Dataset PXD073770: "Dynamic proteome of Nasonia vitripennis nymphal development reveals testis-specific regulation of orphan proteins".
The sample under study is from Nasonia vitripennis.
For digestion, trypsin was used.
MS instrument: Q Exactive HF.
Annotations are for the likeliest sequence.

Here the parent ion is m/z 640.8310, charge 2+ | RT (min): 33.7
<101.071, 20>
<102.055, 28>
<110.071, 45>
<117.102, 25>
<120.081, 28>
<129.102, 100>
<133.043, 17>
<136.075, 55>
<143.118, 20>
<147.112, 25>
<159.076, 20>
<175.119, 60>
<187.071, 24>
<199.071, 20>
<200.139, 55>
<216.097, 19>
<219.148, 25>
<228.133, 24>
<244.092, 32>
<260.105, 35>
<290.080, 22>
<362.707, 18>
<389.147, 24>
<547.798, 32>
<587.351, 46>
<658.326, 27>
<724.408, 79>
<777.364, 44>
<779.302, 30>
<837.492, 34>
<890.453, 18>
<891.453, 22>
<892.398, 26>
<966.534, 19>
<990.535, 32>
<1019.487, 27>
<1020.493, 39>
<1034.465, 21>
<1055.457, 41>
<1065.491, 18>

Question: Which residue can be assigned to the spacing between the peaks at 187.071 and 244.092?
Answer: The gap comes to 57.021. The residue that fits is glycine (G), residue mass 57.021.

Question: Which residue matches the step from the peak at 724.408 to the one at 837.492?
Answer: Gap 113.084: leucine or isoleucine (L/I), residue mass 113.084.

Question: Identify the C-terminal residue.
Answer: Arginine [R].

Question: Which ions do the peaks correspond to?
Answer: 175.119 y1 +R; 587.351 y5; 724.408 y6 +H; 362.707 y6++; 837.492 y7 +L; 966.534 y8 +E; 547.798 y10++ +GA; 187.071 b2 +GE; 244.092 b3 +G; 159.076 a2; 216.097 a3; 102.055 imm E; 110.071 imm H

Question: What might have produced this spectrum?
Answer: GEGAELHAELVR
Match confidence: almost certain, 99%